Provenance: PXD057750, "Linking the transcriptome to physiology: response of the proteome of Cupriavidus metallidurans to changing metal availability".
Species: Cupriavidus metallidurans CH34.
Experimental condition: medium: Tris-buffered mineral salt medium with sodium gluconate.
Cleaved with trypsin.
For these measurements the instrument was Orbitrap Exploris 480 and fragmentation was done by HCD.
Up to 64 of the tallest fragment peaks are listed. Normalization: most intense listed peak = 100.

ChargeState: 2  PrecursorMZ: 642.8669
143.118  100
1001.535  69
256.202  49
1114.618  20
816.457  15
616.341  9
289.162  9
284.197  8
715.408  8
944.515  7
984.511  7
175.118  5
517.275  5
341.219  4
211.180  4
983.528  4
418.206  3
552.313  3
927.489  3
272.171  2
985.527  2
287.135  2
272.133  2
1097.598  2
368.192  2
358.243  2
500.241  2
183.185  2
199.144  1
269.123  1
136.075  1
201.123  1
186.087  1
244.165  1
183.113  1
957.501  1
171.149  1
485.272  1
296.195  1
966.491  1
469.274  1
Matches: {"[Carbamidomethyl]-ILGQTVVVENR": "medium"}
Precursor neutral mass: 1283.719 Da
Labelled peaks:
143.118  a1
171.149  internal VV-CO
175.118  y1
183.113  internal TV-H2O
186.087  internal GQ
199.144  internal VV
201.123  internal TV
256.202  a2
269.123  internal GQT-H2O
272.133  y2-NH3
284.197  b2
287.135  internal GQT
289.162  y2
341.219  b3
418.206  y3
469.274  b4
500.241  y4-NH3
517.275  y4
552.313  b5-H2O
616.341  y5
715.408  y6
816.457  y7
927.489  y8-NH3
944.515  y8
983.528  y9-H2O
984.511  y9-NH3
1001.535  y9
1097.598  y10-NH3
1114.618  y10